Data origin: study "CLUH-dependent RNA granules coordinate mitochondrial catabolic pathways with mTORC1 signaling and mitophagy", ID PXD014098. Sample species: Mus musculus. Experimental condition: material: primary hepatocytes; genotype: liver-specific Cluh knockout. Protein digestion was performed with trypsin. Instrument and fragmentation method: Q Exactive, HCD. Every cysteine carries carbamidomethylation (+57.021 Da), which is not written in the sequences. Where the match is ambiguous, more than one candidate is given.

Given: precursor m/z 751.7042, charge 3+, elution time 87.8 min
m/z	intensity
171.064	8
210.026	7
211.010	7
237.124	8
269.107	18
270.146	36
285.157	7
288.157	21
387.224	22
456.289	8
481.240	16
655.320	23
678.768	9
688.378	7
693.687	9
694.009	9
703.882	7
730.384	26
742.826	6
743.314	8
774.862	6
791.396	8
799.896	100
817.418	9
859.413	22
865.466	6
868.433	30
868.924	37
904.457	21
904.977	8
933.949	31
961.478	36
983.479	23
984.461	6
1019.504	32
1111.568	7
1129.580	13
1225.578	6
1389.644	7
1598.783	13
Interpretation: SSLVMHPIYTYGSEEQRQK - 0.99
Molecular formula: C98H153N27O32S; Calculated monoisotopic mass: 2252.0896 Da; Intensity explained: 70%; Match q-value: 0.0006; Source protein: Glutaryl-CoA dehydrogenase, mitochondrial (Gcdh, Q60759); Residues: 145-163; Measured neutral mass: 2252.091 Da; Order not shown by the fragments: P7-I8, E15-K19
Peaks accounted for:
269.107  internal-MH
270.146  b3-18
288.157  b3
387.224  b4
481.240  y8(2+)
655.320  b6
688.378  y5
693.687  y17(3+)
791.396  y13-17(2+)
799.896  y13(2+)
817.418  y6
859.413  y14-18(2+)
865.466  b8
868.433  y14(2+)
904.457  y7
933.949  y15(2+)
961.478  y8
983.479  y16(2+)
1111.568  b10-18
1129.580  b10
1225.578  y10
1598.783  y13